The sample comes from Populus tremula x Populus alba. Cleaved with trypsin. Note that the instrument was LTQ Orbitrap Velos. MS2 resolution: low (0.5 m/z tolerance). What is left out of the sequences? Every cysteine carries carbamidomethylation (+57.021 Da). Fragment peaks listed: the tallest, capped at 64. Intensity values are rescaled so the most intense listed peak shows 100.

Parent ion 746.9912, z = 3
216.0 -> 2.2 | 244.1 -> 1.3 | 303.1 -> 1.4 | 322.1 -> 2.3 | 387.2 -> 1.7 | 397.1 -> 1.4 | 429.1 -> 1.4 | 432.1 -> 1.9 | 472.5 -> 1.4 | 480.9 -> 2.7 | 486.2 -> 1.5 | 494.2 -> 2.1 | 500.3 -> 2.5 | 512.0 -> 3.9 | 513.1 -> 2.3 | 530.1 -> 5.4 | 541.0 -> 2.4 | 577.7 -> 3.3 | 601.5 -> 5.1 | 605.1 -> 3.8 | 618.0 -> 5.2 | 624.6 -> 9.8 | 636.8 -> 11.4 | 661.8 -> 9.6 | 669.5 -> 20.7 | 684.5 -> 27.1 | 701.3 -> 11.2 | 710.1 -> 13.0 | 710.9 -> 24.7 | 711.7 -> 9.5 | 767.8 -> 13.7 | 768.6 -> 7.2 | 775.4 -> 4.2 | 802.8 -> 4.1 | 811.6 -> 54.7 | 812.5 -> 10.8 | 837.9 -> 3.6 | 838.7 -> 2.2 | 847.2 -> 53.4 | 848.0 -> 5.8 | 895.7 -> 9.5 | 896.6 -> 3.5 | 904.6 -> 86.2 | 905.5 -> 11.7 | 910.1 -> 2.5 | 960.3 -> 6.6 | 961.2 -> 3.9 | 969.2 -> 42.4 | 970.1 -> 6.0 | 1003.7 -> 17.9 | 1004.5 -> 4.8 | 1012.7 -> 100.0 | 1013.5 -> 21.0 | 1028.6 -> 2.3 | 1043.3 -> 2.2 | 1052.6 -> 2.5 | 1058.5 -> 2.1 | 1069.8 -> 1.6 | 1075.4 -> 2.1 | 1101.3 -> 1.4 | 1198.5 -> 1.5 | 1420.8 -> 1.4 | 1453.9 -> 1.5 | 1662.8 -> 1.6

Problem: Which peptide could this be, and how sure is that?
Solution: TNSEDASDGDASEASQLREEK
Match probability: 99%
Other contenders: none close

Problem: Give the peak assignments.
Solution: y8++ = 480.9, y11++ = 624.6, y14++ = 767.8, y15++ = 811.6, y16++ = 847.2, y17++ = 904.6, y18++ = 969.2, y19++ = 1012.7, b2 = 216.0, b3 = 303.1, b4 = 432.1, y13-H2O++ = 701.3, y16-H2O++ = 837.9, y17-H2O++ = 895.7, y19-H2O++ = 1003.7, y19-H2O+++ = 669.5, b5-NH3 = 530.1, y13++ or b15-H2O++ = 710.1

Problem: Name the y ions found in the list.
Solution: y8, y11, y14, y15, y16, y17, y18 and y19.

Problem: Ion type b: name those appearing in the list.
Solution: b2, b3 and b4.

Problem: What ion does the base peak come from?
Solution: The ion observed at m/z 1012.7 is y19++. It represents the last 19 residues (SEDASDGDASEASQLREEK), charge 2+.

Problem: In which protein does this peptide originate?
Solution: Uncharacterized protein (POPTR_008G100600v4, A0ACC0SKU4, Populus trichocarpa), residues 445 to 465; it is shared, with other genes numbering 3.